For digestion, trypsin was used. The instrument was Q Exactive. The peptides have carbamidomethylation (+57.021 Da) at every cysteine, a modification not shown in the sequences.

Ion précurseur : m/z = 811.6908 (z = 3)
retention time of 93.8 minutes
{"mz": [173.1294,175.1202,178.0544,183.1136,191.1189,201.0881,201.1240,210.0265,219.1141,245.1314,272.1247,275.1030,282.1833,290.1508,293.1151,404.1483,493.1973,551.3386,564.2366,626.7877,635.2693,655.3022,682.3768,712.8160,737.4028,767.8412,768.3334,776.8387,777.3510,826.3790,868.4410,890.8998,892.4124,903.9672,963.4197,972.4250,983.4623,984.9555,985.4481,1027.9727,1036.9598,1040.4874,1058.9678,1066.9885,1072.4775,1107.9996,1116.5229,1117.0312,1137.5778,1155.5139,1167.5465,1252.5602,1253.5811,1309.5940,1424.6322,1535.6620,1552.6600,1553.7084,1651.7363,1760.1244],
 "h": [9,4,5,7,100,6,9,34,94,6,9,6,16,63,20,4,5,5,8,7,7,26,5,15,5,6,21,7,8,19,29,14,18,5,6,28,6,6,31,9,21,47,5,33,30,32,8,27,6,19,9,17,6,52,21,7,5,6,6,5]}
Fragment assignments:
ion	m/z
y4	551.3386
y5 +M	682.3768
y7 +GE	868.4410
y8 +D	983.4623
y9 +G	1040.4874
y10 +N[+0.9840]	1155.5139
y11 +P	1252.5602
y11²⁺	626.7877
y12 +G	1309.5940
y12²⁺	655.3022
y13 +D	1424.6322
y13²⁺	712.8160
y14 +Q	1552.6600
y14²⁺	776.8387
y15 +V	1651.7363
y15²⁺	826.3790
y16²⁺ +E	890.8998
y17²⁺ +Y	972.4250
y18²⁺ +E	1036.9598
y19²⁺ +A	1072.4775
y20²⁺ +A	1107.9996
b2 +AF	219.1141
b3 +A	290.1508
y14-NH3	1535.6620
y14-H2O²⁺	767.8412
y14-NH3²⁺	768.3334
y17-H2O²⁺	963.4197
a2	191.1189
internal AE	201.0881
internal AAE	272.1247
internal EY-H2O	275.1030
internal EY	293.1151
internal AEYE	493.1973
Proposed peptides:
1. AFAAEYEVQDGPN[+0.9840]GDGEMFTRK [99%]
Modified residues: deamidation on N13; Mass error: -3.5 ppm; Explained intensity: 72%; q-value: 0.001; Residues whose order the peaks leave open: A1-F2, G16-E17, F19-K22